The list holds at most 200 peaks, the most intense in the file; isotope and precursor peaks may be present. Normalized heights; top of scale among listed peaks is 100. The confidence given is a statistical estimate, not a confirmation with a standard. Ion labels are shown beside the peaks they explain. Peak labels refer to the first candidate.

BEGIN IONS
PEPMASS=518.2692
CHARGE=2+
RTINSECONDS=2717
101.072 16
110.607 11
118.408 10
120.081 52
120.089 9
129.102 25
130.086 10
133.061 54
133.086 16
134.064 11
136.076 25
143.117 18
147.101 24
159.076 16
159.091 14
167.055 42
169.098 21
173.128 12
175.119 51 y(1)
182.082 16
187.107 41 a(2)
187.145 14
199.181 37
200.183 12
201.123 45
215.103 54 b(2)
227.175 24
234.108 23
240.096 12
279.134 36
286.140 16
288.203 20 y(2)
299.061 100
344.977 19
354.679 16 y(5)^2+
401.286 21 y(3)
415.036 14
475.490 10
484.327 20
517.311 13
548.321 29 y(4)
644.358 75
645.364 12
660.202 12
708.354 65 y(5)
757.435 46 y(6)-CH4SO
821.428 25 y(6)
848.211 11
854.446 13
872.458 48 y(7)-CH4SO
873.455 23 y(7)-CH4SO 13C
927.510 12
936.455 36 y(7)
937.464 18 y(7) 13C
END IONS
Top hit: VDIC(cam)M(ox)LLR
Certainty: 99%
Modified residues: carbamidomethylation on C4 and oxidation on M5 | Molecular formula: C43H78N12O13S2 | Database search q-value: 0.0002 | Neutral mass: 1034.524 Da | Residues the ladder does not order: none

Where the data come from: Digestion enzyme: trypsin. For these measurements the instrument was Q Exactive HF and fragmentation was done by HCD.